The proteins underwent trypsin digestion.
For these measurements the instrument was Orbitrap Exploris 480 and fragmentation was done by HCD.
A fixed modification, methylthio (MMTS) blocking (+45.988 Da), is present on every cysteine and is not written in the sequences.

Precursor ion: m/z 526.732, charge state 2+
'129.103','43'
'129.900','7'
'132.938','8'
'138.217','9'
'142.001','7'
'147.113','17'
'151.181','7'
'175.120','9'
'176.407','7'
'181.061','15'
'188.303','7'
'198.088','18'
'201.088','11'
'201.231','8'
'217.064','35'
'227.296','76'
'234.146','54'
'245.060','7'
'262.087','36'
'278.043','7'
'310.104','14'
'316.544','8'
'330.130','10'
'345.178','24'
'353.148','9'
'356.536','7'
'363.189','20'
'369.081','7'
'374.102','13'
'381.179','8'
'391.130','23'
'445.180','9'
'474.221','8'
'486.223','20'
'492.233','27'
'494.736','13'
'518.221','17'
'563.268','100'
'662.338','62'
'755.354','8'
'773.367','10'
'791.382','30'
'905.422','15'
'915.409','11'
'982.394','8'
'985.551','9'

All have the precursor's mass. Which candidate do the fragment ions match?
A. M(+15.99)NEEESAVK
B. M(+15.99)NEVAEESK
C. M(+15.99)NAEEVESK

M(+15.99)NEVAEESK, labeled B. Matched b and y ions by option: 6 for A, 10 for B and 6 for C.

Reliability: 0.99
Fragment ions:
129.103 → y1-18
147.113 → y1
198.088 → b2-64
201.088 → int(AE)
234.146 → y2
245.060 → b2-17
262.087 → b2
330.130 → int(AEE)
345.178 → y3-18
363.189 → y3
374.102 → b3-17
391.130 → b3
474.221 → y4-18
492.233 → y4
494.736 → p-64^2+
518.221 → p-17^2+
563.268 → y5
662.338 → y6
773.367 → y7-18
791.382 → y7
905.422 → y8